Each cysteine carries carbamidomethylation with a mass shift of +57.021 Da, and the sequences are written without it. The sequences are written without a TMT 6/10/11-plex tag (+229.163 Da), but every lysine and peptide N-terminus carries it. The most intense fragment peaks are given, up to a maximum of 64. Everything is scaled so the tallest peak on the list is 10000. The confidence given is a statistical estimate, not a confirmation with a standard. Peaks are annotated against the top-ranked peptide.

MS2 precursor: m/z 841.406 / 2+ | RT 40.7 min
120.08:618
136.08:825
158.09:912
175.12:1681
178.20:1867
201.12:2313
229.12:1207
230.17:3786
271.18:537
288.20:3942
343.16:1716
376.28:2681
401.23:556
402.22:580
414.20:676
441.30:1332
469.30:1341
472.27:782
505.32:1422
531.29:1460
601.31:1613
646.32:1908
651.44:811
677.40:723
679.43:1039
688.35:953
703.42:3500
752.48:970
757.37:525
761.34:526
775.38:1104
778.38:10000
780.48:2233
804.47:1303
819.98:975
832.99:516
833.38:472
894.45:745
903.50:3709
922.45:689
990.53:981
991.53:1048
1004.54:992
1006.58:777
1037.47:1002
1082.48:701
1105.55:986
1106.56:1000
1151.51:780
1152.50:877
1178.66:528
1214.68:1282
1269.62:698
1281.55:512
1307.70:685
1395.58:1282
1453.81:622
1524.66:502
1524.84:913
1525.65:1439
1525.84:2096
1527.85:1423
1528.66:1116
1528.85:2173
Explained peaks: 120.08 = imm F; 158.09 = y1-NH3; 175.12 = y1; 230.17 = cleaved tag; 271.18 = y2-NH3; 288.20 = y2; 401.23 = b2; 472.27 = b3; 531.29 = y4; 601.31 = b4; 646.32 = y5; 688.35 = b5; 757.37 = b6-H2O; 775.38 = b6; 894.45 = a7; 922.45 = b7; 1151.51 = b9
Candidates:
  GNAESSFNDENLR | 99%
Modified residues: only the fixed ones | Elemental formula: C66[13C]4H109N20[15N]O27 | Calculated monoisotopic mass: 1680.7906 Da | Intensity explained: 25% | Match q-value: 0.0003 | Protein: Cytochrome P450 2D10 (Cyp2d10, P24456) | Position in protein: 287-299 | Observed mass: 1680.797 Da

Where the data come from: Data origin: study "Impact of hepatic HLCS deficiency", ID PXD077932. Taxon: Mus musculus. The sample: run type: fraction series; material: liver; genotype: Hlcs floxed; time: 24 h fasted; tmt mix: eGFP-injected control and iCre-injected Hlcs liver knockout; fraction: 16. Enzyme: trypsin. Fragmentation by HCD; spectra measured on Orbitrap Fusion Lumos.